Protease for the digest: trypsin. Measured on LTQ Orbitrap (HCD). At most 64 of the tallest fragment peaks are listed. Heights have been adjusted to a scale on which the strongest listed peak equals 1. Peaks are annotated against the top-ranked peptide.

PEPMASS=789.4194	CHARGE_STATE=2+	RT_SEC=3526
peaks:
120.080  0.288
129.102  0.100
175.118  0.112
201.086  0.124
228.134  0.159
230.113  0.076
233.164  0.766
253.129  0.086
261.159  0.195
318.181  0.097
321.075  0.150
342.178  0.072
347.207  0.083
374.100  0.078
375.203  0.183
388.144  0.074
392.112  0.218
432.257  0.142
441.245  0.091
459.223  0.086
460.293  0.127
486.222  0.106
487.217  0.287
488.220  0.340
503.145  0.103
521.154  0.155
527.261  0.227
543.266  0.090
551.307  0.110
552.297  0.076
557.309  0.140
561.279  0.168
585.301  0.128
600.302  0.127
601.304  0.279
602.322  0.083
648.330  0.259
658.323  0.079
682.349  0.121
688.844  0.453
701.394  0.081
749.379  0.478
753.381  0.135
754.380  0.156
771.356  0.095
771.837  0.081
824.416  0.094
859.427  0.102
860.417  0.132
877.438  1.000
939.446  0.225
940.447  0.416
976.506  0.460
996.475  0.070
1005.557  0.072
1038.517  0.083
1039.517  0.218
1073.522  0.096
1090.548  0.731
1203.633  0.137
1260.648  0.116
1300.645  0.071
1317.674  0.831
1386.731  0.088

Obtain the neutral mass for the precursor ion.
Taking the proton mass 1.00728 off the m/z and then multiplying by 2 gives 1576.824 Da.

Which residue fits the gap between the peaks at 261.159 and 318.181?
The gap equals 57.022 and corresponds to glycine (G), which has a residue mass of 57.021.

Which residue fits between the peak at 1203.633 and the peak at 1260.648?
The residue matching the gap of 57.015 is glycine (G), residue mass 57.021.

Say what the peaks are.
y1 +R (175.118), y4 +SGL (432.257), y6 +SE (648.330), y7 +T (749.379), y8 +Q (877.438), y9 +V (976.506), y10 +N (1090.548), y11 +L (1203.633), y12 +G (1260.648), y13 +G (1317.674), b2 +FI (261.159), b3 +G (318.181), b4 +G (375.203), b6 +LN (602.322), b7 +V (701.394), y8-H2O (859.427), y8-NH3 (860.417), y10-NH3 (1073.522), y13-NH3 (1300.645), b6-NH3 (585.301), a2 (233.164), a4 (347.207), LN internal (228.134), QT internal (230.113), NVQ internal (342.178), immonium F (120.080)

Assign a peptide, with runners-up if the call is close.
FIGGLNVQTSESGLR, probability 0.99